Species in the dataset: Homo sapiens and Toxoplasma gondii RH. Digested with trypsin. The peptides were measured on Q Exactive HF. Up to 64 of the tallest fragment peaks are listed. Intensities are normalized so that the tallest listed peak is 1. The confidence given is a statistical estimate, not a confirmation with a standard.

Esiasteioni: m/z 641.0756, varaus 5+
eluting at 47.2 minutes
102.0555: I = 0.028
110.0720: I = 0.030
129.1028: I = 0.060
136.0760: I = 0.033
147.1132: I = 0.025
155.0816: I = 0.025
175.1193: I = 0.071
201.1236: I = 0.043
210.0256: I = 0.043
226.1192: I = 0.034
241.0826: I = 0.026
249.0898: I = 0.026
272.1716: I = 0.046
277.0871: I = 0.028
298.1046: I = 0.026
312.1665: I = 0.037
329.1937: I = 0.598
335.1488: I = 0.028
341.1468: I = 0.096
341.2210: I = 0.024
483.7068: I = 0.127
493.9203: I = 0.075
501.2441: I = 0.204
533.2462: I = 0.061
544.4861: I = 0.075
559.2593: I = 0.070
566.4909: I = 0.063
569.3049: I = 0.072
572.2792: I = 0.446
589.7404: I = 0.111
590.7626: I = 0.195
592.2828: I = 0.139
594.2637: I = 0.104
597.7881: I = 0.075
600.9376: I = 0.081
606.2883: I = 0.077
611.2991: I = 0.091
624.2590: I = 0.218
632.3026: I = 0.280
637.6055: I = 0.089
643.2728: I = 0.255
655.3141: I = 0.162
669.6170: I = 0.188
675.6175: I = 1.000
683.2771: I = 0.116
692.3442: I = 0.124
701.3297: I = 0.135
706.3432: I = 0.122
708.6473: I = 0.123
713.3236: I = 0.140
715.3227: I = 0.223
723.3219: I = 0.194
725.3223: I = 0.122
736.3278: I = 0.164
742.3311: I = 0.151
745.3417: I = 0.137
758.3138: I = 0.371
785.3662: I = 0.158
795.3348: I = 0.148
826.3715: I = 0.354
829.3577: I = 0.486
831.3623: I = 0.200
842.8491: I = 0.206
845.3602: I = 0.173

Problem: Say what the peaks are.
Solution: y1 +R (175.1193), y3 +PG (329.1937), y5 +GD (501.2441), y6 +A (572.2792), y7 +E (701.3297), b6 (643.2728), b7 +D (758.3138), b8 +A (829.3577), b9^2 +H (483.7068), b10^2 +V (533.2462), b11^2 +D (590.7626), b15^2 (842.8491), b18^3 +PQD (675.6175), b19^3 +V (708.6473), b20^3 +T (742.3311), y3-NH3 (312.1665), int. PG (155.0816), int. VT (201.1236), int. PQ (226.1192), int. TM[+15.9949] (249.0898), int. M[+15.9949]E (277.0871), int. PQD (341.1468), E immonium (102.0555), H immonium (110.0720)

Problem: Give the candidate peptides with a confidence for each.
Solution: GRDNAEDAHVDKESC[+57.0215]PQDVTM[+15.9949]EEAGDPGR
Match probability: 0.99

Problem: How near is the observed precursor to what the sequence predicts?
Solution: Error +1.4 ppm vs. calculated m/z 641.0747.

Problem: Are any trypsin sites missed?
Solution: The peptide has 2, after R2 and K12.